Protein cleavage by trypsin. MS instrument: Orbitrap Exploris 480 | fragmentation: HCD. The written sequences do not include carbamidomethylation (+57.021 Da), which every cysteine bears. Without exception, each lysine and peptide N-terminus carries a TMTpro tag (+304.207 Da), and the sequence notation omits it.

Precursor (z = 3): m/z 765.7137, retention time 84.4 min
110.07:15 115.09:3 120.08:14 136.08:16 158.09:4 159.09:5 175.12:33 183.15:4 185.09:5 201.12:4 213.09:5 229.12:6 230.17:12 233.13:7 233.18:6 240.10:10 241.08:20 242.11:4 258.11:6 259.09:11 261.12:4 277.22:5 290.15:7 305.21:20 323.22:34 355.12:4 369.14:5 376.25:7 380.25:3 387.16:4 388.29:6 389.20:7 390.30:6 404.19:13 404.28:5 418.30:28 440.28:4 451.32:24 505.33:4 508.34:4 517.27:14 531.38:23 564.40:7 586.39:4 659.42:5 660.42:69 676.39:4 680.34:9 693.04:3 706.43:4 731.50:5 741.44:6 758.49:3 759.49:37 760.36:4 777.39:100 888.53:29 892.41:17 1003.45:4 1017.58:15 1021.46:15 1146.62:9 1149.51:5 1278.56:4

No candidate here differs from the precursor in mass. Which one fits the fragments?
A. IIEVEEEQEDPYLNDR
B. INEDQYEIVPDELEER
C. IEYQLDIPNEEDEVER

A, that is, IIEVEEEQEDPYLNDR. Looking at matched b and y ions, we get 18 for A, 3 for B and 2 for C.

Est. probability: 99%
Identified fragments: 136.08 is immonium Y, 158.09 is y1-NH3, 175.12 is y1, 185.09 is internal DP-CO, 201.12 is internal EV-CO, 213.09 is internal DP, 229.12 is internal EV, 233.13 is internal PY-CO, 240.10 is internal EQ-H2O, 241.08 is internal EE-H2O, 258.11 is internal EQ, 259.09 is internal EE, 261.12 is internal PY, 290.15 is y2, 305.21 is cleaved tag, 387.16 is y3-NH3, 389.20 is y6^2+, 390.30 is a1, 404.19 is y3, 418.30 is b1, 517.27 is y4, 531.38 is b2, 660.42 is b3, 680.34 is y5, 731.50 is a4, 759.49 is b4, 760.36 is y6-NH3, 777.39 is y6, 888.53 is b5, 892.41 is y7, 1003.45 is y8-H2O, 1017.58 is b6, 1021.46 is y8, 1146.62 is b7, 1149.51 is y9, 1278.56 is y10